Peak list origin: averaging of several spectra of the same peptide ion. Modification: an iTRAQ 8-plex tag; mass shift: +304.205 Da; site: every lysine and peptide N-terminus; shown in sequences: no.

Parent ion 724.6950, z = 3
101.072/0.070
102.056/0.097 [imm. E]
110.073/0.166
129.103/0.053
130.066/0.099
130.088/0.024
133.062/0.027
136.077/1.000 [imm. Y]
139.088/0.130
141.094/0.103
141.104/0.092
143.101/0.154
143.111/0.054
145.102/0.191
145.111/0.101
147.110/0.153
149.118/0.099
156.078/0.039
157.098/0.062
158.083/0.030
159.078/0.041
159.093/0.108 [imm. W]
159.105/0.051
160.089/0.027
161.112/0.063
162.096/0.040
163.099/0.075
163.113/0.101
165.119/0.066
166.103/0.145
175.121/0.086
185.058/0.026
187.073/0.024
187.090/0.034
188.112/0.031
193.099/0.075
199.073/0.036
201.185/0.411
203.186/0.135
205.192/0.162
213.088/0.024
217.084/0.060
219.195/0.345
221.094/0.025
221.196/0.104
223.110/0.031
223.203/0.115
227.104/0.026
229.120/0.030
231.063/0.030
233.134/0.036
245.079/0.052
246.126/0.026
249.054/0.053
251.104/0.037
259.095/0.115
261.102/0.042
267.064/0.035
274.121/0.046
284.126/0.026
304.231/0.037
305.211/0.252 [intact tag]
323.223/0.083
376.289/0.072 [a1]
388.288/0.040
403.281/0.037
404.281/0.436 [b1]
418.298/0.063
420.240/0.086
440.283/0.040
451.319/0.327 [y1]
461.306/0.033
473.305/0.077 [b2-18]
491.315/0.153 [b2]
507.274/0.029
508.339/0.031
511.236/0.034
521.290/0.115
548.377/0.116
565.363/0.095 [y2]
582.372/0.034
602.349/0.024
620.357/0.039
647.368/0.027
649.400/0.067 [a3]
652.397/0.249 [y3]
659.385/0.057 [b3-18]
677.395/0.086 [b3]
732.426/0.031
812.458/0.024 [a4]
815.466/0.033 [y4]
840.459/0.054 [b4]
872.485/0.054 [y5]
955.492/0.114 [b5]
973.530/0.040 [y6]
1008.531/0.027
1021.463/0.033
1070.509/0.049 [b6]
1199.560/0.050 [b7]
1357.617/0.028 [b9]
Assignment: VSWYDN[Deamidated]ETGYSNK - very strong
Modified residues: deamidation on N6
Calculated monoisotopic mass: 2171.0632 Da
Backbone bonds with an ion: 12 of 12
Organism: Escherichia coli

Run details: Taxon: Escherichia coli. Frag. method: HCD.